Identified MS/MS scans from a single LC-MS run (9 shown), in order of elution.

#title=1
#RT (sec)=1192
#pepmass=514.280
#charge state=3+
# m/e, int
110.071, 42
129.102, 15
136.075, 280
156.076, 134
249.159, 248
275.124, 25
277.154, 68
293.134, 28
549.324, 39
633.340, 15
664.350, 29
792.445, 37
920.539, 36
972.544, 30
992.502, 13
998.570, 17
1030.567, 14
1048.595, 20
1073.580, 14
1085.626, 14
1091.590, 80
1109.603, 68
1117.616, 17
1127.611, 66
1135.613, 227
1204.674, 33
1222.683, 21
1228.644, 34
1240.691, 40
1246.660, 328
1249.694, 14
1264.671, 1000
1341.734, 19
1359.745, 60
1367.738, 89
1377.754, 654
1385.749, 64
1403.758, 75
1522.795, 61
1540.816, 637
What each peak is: 156.076: y1, 293.134: y2, 549.324: y4, 664.350: y5, 792.445: y6, 920.539: y7, 1048.595: y8, 1264.671: y10, 1377.754: y11, 277.154: b2, 992.502: b8, 1385.749: b11, 275.124: y2-H2O, 1117.616: y9-H2O, 1246.660: y10-H2O, 1359.745: y11-H2O, 1367.738: b11-H2O, 249.159: a2, 1540.816: prec, 110.071: imm(H), 136.075: imm(Y)
Assignment: YLESQKKDKKHH
Confidence: 0.99
Runners-up: none
Mods: none | Calculated monoisotopic mass: 1539.8158 Da | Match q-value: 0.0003

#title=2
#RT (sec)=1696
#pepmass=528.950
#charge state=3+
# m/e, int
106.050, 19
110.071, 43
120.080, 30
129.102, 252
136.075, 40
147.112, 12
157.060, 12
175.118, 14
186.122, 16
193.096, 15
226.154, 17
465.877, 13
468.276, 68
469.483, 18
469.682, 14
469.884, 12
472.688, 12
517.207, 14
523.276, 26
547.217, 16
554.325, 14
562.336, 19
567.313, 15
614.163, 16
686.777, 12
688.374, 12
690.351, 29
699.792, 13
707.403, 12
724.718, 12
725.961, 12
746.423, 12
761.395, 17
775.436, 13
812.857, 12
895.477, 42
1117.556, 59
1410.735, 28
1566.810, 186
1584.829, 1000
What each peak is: 175.118: y1, 468.276: y3, 895.477: y8, 690.351: b6, 761.395: b7, 1117.556: b11, 1410.735: b13, 523.276: prec-NH3³⁺, 1584.829: prec, 110.071: imm(H), 120.080: imm(F)
Assignment: FARVTDAIGADHRR
Confidence: 0.90
Runners-up: none
Mods: none | Calculated monoisotopic mass: 1583.8281 Da | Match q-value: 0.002

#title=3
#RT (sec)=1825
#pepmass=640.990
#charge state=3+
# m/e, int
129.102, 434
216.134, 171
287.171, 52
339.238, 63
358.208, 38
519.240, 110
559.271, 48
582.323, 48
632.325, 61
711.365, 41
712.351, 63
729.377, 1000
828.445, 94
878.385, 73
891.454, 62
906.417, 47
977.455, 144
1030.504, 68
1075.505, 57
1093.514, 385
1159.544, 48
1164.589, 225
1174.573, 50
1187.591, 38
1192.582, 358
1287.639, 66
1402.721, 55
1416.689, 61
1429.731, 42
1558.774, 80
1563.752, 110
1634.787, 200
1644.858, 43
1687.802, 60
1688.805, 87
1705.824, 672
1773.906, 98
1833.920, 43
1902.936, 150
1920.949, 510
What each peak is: 519.240: y4, 632.325: y5, 729.377: y6, 828.445: y7, 1030.504: y9, 1159.544: y10, 1287.639: y11, 1416.689: y12, 1563.752: y13, 1634.787: y14, 1705.824: y15, 1833.920: y16, 216.134: b2, 287.171: b3, 358.208: b4, 891.454: b8, 1093.514: b10, 1192.582: b11, 1402.721: b13, 1644.858: b15, 1773.906: b16, 711.365: y6-H2O, 712.351: y6-NH3, 1687.802: y15-H2O, 1688.805: y15-NH3, 1075.505: b10-H2O, 1174.573: b11-H2O, 1164.589: a11, 1920.949: prec, 339.238: PLK internal, 582.323: PLKNE internal
Assignment: SKAAFEKESDVPLKNEE
Confidence: 0.99
Runners-up: none
Mods: none | Calculated monoisotopic mass: 1919.9476 Da | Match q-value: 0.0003

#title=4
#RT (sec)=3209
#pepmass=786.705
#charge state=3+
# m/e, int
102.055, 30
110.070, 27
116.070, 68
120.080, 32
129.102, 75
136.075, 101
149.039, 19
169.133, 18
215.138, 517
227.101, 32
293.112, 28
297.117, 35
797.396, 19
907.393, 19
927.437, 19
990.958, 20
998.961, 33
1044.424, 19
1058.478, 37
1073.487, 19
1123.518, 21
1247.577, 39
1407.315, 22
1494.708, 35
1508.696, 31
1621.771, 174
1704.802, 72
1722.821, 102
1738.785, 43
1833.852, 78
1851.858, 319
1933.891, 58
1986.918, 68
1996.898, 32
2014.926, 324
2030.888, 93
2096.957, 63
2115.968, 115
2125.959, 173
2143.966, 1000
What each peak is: 215.138: y2, 1247.577: b10, 1621.771: b13, 1722.821: b14, 1851.858: b15, 2014.926: b16, 2143.966: b17, 1704.802: b14-H2O, 1833.852: b15-H2O, 1996.898: b16-H2O, 998.961: b16-H2O²⁺, 2125.959: b17-H2O, 1986.918: a16, 2115.968: a17, 227.101: EP internal, 293.112: EY internal, 102.055: imm(E), 120.080: imm(F), 136.075: imm(Y)
Assignment: LPDQYRKQCDQFVTEYEPV
Confidence: 0.90
Runners-up: none
Mods: none | Calculated monoisotopic mass: 2357.0998 Da | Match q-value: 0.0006

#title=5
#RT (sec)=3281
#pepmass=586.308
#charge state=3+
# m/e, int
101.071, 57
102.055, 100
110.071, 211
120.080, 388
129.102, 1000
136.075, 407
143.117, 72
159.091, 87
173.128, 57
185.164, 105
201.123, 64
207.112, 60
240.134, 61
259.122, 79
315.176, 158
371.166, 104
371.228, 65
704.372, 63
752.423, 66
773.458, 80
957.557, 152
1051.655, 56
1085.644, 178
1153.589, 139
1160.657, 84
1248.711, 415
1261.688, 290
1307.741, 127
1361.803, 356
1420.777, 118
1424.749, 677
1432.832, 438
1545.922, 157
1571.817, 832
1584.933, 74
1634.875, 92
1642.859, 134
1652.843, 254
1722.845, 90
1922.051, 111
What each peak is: 1261.688: y11, 1424.749: y12, 1571.817: y13, 1642.859: y14, 704.372: y12-NH3²⁺, 120.080: imm(F), 136.075: imm(Y)
Assignment: NAFYTLARDIKAKMD
Confidence: 0.90
Runners-up: none
Mods: none | Calculated monoisotopic mass: 1755.8978 Da | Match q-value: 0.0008

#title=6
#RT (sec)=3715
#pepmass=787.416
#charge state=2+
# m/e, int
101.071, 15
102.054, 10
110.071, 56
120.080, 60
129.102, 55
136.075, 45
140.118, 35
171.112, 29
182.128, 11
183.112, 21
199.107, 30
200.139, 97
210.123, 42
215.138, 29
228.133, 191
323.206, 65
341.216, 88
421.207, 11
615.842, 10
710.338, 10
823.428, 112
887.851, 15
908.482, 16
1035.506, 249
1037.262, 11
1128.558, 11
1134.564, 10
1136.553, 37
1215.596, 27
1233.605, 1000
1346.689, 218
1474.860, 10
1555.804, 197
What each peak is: 710.338: y6, 823.428: y7, 1035.506: y9, 1136.553: y10, 1233.605: y11, 1346.689: y12, 228.133: b2, 341.216: b3, 1215.596: y11-H2O, 210.123: b2-H2O, 323.206: b3-H2O, 615.842: b11-H2O²⁺, 101.071: a1, 200.139: a2, 171.112: PT-CO internal, 199.107: PT internal, 136.075: imm(Y)
Assignment: QVIPTPDIRIDSYG
Confidence: 0.90
Runners-up: none
Mods: none | Calculated monoisotopic mass: 1572.8148 Da | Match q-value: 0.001

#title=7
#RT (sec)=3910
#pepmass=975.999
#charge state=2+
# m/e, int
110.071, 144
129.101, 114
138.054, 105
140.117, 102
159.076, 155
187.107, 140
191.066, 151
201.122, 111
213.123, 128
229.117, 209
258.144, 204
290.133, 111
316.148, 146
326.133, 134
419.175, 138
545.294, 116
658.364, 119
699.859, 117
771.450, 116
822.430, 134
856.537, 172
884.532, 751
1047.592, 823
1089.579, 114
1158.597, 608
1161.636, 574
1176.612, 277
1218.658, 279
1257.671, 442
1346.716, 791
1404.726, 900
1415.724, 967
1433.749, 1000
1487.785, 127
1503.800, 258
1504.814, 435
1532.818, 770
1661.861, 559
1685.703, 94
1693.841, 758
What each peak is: 191.066: y2, 290.133: y3, 419.175: y4, 1693.841: y15, 159.076: b2, 258.144: b3, 658.364: b6, 771.450: b7, 884.532: b8, 1047.592: b9, 1161.636: b10, 1218.658: b11, 1346.716: b12, 1433.749: b13, 1532.818: b14, 1661.861: b15, 822.430: b15-H2O²⁺, 856.537: a8, 1504.814: a14, 187.107: SV internal, 201.122: VE-CO internal, 229.117: VE internal, 316.148: SVE internal
Assignment: SAVPFRILYNGQSVEVDG
Confidence: 0.99
Runners-up: none
Mods: none | Calculated monoisotopic mass: 1949.9847 Da | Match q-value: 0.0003

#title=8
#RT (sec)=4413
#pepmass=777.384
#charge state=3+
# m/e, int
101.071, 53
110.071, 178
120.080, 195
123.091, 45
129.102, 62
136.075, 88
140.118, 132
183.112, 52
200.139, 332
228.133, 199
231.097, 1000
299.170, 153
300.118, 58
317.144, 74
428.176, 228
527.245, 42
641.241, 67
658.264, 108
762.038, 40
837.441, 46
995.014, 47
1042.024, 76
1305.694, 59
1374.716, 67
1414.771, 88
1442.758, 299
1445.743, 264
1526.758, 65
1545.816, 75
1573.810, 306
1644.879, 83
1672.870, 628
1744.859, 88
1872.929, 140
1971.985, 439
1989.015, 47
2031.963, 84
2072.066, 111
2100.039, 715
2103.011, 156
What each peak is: 231.097: y2, 658.264: y6, 2031.963: y17, 2103.011: y18, 228.133: b2, 299.170: b3, 1305.694: b11, 1442.758: b12, 1573.810: b13, 1672.870: b14, 1971.985: b17, 2100.039: b18, 641.241: y6-NH3, 200.139: a2, 1414.771: a12, 1545.816: a13, 1644.879: a14, 300.118: PSD internal, 428.176: PSDQ internal, 101.071: imm(Q), 110.071: imm(H), 120.080: imm(F), 136.075: imm(Y)
Assignment: NLAFYWILRAGHMVPSDQPD
Confidence: 0.90
Runners-up: none
Mods: none | Calculated monoisotopic mass: 2329.1314 Da | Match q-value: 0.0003

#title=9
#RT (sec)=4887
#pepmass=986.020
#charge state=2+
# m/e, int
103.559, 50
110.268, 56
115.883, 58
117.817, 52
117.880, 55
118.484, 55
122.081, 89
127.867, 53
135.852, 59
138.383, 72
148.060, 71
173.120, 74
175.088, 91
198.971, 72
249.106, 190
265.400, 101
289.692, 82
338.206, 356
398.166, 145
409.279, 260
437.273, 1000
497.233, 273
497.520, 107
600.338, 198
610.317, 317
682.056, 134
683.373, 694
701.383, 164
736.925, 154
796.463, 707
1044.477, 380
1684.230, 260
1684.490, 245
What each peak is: 148.060: y1, 249.106: y2, 1044.477: y10, 338.206: b3, 437.273: b4, 600.338: b5, 701.383: b6, 683.373: b6-H2O, 796.463: b7-H2O, 409.279: a4, 398.166: PNGE internal, 497.233: PNGEV internal, 610.317: PNGEVI internal
Assignment: (pyro)-QLLVYTILPNGEVIADTE
Confidence: 0.90
Runners-up: none
Mods: cyclisation to pyroglutamate on the N-terminus | Calculated monoisotopic mass: 1970.0248 Da | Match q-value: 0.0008

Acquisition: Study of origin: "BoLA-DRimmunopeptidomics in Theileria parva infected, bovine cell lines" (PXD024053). This one is from Bos taurus. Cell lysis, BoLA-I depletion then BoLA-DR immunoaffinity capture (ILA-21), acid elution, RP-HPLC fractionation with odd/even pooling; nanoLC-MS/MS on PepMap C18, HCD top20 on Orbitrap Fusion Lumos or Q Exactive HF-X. Peptides analyzed as is, no protease digest.